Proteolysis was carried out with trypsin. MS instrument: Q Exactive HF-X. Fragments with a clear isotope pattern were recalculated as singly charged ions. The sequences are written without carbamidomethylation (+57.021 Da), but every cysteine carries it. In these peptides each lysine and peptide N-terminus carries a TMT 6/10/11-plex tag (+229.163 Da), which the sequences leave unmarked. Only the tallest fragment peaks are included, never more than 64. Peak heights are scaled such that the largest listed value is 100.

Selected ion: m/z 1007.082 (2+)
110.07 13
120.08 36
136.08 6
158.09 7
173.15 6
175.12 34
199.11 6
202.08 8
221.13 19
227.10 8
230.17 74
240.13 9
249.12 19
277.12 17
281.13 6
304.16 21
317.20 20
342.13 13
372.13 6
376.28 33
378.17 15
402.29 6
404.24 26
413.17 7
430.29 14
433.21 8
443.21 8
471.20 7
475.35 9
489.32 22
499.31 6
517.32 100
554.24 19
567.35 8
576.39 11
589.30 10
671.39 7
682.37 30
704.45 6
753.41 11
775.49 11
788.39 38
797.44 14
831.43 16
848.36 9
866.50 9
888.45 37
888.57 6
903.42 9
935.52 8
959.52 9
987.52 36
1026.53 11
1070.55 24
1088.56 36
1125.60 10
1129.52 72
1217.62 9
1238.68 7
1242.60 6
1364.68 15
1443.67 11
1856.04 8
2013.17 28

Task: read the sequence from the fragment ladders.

Taking the precursor at m/z 1007.082 with its charge of 2+, we get a neutral mass of 2012.149 Da.

Starting from water plus a proton (19.018), the y series reads from the C-terminus:
y1 376.28: +357.26 = K(+229.16)
y2 475.35: +99.07 = V
y3 576.39: +101.04 = T
y4 704.45: +128.06 = Q
y5 775.49: +71.04 = A
y6 888.57: +113.08 = L/I
Last y -> MH+ (whole peptide): 1124.59 = a gap that this step does not resolve

With a proton (1.007) as the starting point, the b ladder from the N-terminus reads:
b1 317.20: +316.19 = S with the terminal +229.16
b2 430.29: +113.09 = L/I
b3 567.35: +137.06 = H
b4 682.37: +115.02 = D
b5 753.41: +71.04 = A
b6 866.50: +113.09 = L/I
b7 1026.53: +160.03 = C(+57.02)
b8 1125.60: +99.07 = V
b9 1238.68: +113.08 = L/I

The matching sequence is SLHDALCVLAQTVK, which has a calculated mass of 2012.149 Da. Note that the steps do not separate L from I.

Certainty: confident
Fragment ions:
110.07 imm(H)
230.17 whole tag
317.20 b1
376.28 y1
402.29 a2
430.29 b2
475.35 y2
567.35 b3
576.39 y3
682.37 b4
704.45 y4
753.41 b5
775.49 y5
866.50 b6
888.57 y6
1026.53 b7
1125.60 b8
1238.68 b9
2013.17 parent